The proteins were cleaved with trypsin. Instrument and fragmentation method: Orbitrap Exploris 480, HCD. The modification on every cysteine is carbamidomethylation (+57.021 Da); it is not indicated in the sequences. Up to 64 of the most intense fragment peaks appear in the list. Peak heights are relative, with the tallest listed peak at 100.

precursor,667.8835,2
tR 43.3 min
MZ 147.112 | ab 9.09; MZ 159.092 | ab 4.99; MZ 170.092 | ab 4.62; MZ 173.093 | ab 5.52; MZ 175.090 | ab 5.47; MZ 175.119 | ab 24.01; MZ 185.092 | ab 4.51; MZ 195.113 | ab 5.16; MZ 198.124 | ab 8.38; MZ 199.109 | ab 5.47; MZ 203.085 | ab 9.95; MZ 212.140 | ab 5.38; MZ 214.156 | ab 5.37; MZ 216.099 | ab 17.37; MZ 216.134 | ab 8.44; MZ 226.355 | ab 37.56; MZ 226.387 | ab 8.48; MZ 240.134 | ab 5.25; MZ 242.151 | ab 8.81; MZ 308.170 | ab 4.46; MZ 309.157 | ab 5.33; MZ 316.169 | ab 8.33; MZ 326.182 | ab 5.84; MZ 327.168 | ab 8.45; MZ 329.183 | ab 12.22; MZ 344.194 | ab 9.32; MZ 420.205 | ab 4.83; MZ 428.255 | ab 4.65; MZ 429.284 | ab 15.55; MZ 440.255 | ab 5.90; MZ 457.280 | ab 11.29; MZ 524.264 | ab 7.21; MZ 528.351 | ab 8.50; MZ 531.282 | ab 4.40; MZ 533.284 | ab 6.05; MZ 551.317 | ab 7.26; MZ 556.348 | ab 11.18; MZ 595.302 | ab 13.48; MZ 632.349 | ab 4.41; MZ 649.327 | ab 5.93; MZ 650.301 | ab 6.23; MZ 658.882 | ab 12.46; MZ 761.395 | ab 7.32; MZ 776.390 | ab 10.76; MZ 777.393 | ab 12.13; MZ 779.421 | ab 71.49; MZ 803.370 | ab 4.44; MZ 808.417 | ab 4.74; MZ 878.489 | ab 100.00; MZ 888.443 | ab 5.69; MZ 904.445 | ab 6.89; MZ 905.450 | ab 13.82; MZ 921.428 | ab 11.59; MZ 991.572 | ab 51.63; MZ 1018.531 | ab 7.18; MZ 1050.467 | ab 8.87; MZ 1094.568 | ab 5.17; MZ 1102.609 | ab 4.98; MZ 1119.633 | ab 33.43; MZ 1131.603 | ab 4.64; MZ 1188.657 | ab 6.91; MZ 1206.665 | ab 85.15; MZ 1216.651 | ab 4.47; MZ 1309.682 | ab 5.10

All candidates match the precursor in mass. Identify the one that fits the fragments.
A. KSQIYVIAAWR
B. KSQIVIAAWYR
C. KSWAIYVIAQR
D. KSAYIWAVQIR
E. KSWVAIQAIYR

KSQIVIAAWYR, labeled B. Compare the matched b and y ions: 8 for A, 12 for B, 4 for C, 4 for D and 4 for E.

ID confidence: high, 99%
Peak identities: 175.119 -> y(1) | 524.264 -> y(3) | 595.302 -> y(4) | 779.421 -> y(6) | 878.489 -> y(7) | 991.572 -> y(8) | 1119.633 -> y(9) | 1206.665 -> y(10) | 216.134 -> b(2) | 344.194 -> b(3) | 457.280 -> b(4) | 556.348 -> b(5) | 1102.609 -> y(9)-NH3 | 1188.657 -> y(10)-H2O | 198.124 -> b(2)-H2O | 199.109 -> b(2)-NH3 | 326.182 -> b(3)-H2O | 327.168 -> b(3)-NH3 | 440.255 -> b(4)-NH3 | 429.284 -> a(4) | 528.351 -> a(5) | 658.882 -> precursor-H2O++ | 214.156 -> int. QI-CO | 216.099 -> int. SQ | 242.151 -> int. QI | 329.183 -> int. SQI | 159.092 -> imm(W)